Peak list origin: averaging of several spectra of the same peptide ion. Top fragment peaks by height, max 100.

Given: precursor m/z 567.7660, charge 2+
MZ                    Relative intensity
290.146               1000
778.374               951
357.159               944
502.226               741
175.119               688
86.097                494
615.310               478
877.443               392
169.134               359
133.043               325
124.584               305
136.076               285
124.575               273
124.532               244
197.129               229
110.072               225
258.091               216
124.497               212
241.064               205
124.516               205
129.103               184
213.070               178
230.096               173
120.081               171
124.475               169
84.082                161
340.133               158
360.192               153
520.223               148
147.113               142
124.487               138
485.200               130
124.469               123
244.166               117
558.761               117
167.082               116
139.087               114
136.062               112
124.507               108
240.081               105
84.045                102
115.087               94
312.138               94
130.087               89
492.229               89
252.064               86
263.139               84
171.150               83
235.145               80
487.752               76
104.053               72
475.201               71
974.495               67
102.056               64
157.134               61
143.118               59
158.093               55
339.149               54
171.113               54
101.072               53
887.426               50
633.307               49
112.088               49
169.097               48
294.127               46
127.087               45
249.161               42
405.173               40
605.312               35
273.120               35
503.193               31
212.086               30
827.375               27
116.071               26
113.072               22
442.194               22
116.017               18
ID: C(+57.02)PVYLPDDR
Estimated probability: 99%
Modified residues: carbamidomethylation on C1
Organism: Escherichia coli
Residues whose order the peaks leave open: none
Fragment matches:
mz,ion
86.10,imm. L/I
112.09,imm. R-NH3
133.04,a1+
136.08,imm. Y
158.09,y1-NH3+
169.13,int. PV-CO
175.12,y1+
197.13,int. PV
230.10,a2+
235.15,int. VY-CO
240.08,b2-H2O+
258.09,b2+
263.14,int. VY
273.12,y2-NH3+
290.15,y2+
339.15,b3-H2O+
357.16,b3+
360.19,int. PVY
405.17,y3+
485.20,y4-NH3+
487.75,y8++
492.23,a4+
502.23,y4+
520.22,b4+
558.76,p-H2O++
605.31,a5+
615.31,y5+
633.31,b5+
778.37,y6+
827.38,b7-H2O+
877.44,y7+
974.50,y8+

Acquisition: This sample is of Escherichia coli origin. Fragmentation by HCD.